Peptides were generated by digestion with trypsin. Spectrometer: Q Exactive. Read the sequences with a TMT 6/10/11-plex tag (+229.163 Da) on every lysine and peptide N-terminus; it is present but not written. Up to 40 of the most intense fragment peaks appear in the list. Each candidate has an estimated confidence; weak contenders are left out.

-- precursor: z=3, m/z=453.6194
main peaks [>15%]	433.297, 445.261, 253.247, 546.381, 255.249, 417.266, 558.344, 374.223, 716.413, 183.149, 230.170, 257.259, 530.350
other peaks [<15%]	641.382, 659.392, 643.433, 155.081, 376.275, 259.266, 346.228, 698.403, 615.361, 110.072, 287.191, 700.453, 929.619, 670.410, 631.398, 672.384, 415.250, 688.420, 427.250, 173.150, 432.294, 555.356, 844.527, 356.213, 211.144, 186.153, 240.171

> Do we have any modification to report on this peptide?
Nope.

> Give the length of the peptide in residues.
A total of 10 residues.

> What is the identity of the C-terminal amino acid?
That is lysine (K).

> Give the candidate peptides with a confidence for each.
GSAITGPIGK
Match confidence: 0.99
Could also be: none in contention

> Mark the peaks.
376.275 → y1
433.297 → y2
546.381 → y3
643.433 → y4
700.453 → y5
287.191 → b1
374.223 → b2
445.261 → b3
558.344 → b4
659.392 → b5
716.413 → b6
356.213 → b2-18
427.250 → b3-18
641.382 → b5-18
698.403 → b6-18
346.228 → a2
417.266 → a3
530.350 → a4
631.398 → a5
688.420 → a6
155.081 → internal GP
183.149 → internal PI-28
211.144 → internal PI
230.170 → intact tag

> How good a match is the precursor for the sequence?
Compared with the calculated m/z (453.6184), the error amounts to +2.1 ppm.

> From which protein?
60S ribosomal protein L23A (KIW84_031938, A0A9D4W3X7, Pisum sativum), residues 114 to 123.

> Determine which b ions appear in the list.
b1, b2, b3, b4, b5 and b6.

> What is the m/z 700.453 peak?
m/z: 700.453 | Ion: y5 | Description: the last 5 residues (GPIGK), charge 1+